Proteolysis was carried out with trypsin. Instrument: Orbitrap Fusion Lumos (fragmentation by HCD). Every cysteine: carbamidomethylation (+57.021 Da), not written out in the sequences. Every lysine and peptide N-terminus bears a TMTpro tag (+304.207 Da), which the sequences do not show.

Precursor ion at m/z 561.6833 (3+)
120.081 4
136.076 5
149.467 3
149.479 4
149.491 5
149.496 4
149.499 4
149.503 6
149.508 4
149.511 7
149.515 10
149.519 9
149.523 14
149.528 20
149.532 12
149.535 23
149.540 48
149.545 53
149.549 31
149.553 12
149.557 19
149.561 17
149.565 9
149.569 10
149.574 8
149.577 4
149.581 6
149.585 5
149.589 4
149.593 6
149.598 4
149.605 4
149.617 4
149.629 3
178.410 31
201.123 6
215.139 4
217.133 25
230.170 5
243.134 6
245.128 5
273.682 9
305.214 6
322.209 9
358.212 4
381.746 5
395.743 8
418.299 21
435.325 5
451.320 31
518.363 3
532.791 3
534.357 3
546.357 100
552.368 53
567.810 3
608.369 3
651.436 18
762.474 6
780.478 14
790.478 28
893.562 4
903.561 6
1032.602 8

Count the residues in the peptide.
9 residues long.

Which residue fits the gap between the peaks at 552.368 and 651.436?
Peak-to-peak difference 99.068; matches valine (V), residue mass 99.068.

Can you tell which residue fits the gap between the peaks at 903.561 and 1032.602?
That is a gap of 129.041, so it matches glutamate (E) (residue mass 129.043).

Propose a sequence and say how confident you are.
#1 LQPFLEVTK (0.99)

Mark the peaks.
120.08 → imm. F
305.21 → cleaved tag
358.21 → int. PFL
418.30 → b1
451.32 → y1
518.36 → a2
534.36 → y2-H2O
546.36 → b2
552.37 → y2
651.44 → y3
762.47 → y4-H2O
780.48 → y4
790.48 → b4
893.56 → y5
903.56 → b5
1032.60 → b6

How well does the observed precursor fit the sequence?
The theoretical m/z is 561.6827, which gives an error of +1.0 ppm.

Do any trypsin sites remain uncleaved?
Zero.